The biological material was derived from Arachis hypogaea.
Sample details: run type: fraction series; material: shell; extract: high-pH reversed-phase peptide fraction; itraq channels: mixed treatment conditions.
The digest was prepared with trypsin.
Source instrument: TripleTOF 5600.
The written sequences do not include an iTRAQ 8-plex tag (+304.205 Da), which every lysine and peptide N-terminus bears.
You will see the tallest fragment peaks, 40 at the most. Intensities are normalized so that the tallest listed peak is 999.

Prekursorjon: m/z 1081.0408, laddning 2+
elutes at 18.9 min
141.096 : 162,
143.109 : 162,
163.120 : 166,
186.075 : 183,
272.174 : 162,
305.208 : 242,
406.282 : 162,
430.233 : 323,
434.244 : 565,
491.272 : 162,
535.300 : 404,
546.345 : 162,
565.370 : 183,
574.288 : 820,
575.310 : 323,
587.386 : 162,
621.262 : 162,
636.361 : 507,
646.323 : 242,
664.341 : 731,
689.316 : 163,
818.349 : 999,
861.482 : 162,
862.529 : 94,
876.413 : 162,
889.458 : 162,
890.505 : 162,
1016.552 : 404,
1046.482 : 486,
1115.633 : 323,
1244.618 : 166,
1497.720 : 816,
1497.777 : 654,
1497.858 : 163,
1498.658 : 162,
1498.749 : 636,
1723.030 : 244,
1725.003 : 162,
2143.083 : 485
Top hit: ETEPGVVVLDEDGSPASR [99%]
Chemical formula: C84[13C]7H149N24[15N]O35; Monoisotopic mass: 2160.0853 Da; Precursor error: -8.4 ppm; Matched intensity: 55%; Bonds covered: 10 of 17; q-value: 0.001; Source protein: Amidase domain-containing protein (Ahy_B10g100801, A0A444WXX6); Protein positions: 84-101; Organism: Arachis hypogaea; Stretches of unproven order: P4-V6, L9-D10, G13-S14, P15-R18
What each peak is:
mz,ion
430.23,y(4)
434.24,b(1)
535.30,b(2)
565.37,internal PGVVVL
574.29,y(6)
636.36,a(3)
646.32,b(3)-18
664.34,b(3)
689.32,y(7)
818.35,y(8)
1016.55,b(7)
1046.48,y(10)
1115.63,b(8)
1244.62,y(12)
1497.78,y(15)